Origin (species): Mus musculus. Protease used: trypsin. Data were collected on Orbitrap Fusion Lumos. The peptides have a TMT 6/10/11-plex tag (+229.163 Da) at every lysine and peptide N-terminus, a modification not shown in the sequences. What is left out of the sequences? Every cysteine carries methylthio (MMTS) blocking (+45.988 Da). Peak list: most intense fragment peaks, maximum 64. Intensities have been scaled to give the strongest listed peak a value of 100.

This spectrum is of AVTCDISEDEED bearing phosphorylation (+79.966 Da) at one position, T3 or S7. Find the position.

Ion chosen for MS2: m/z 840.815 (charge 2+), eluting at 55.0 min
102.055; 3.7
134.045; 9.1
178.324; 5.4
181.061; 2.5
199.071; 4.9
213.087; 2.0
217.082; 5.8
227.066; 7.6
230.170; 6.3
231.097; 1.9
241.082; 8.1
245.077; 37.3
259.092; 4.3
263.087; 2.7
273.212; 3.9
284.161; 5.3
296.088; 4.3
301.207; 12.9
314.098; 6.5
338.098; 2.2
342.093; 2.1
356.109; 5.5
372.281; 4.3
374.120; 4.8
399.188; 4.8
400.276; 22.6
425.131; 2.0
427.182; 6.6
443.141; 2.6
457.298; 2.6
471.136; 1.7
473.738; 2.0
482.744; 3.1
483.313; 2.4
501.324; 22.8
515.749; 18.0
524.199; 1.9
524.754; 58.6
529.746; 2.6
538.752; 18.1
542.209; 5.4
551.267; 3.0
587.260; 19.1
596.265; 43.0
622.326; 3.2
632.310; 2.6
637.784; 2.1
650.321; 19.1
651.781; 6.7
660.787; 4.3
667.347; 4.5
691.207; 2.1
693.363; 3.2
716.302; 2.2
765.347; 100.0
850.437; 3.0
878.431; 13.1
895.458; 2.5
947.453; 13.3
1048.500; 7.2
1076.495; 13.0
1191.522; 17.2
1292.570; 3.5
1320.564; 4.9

Modified at S7: AVTCDIS(ph)EDEED. The signal assigned to b3 at 501.324, b4 at 650.321 and b5 at 765.347 is compatible with S7 and not with T3.

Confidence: very strong
Fragment ions:
- y1 +D, 134.045
- y2 +E, 263.087
- b1 +A, 301.207
- b2 +V, 400.276
- b3 +T, 501.324
- b4 +C, 650.321
- b5 +D, 765.347
- b6 +I, 878.431
- y2-H2O, 245.077
- y3-H2O, 374.120
- b3-H2O, 483.313
- b4-H2O, 632.310
- b7-H3PO4, 947.453
- b8-H3PO4, 1076.495
- b9-H3PO4, 1191.522
- b10-H3PO4, 1320.564
- a1, 273.212
- a2, 372.281
- a4, 622.326
- a6, 850.437
- internal EE-CO, 231.097
- internal EE-H2O, 241.082
- internal EE, 259.092
- imm(E), 102.055
- tag ion, 230.170